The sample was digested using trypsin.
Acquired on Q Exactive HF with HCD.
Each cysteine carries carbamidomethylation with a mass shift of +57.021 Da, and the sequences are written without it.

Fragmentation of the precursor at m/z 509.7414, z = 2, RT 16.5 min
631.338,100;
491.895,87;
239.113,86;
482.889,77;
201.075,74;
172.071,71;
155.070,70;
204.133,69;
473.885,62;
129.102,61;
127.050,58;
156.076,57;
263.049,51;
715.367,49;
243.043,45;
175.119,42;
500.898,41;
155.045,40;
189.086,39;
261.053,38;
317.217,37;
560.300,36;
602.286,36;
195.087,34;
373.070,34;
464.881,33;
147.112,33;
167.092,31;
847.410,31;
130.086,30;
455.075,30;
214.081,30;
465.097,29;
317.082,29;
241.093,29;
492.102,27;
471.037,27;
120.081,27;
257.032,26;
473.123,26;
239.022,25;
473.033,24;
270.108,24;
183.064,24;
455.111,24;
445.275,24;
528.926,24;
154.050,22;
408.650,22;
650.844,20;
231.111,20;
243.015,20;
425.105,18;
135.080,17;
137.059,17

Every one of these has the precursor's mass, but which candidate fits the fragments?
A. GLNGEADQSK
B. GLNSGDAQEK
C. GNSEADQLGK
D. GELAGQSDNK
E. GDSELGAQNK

It is C, GNSEADQLGK. Matched ions (b and y): 1 for A, 1 for B, 8 for C, 1 for D and 1 for E.

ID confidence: confident, 99%
Labelled peaks:
631.338,y6
172.071,b2
204.133,y2
129.102,y1-H2O
155.045,b2-NH3
317.217,y3
560.300,y5
147.112,y1
847.410,y8
130.086,y1-NH3
241.093,b3-H2O
445.275,y4
231.111,a3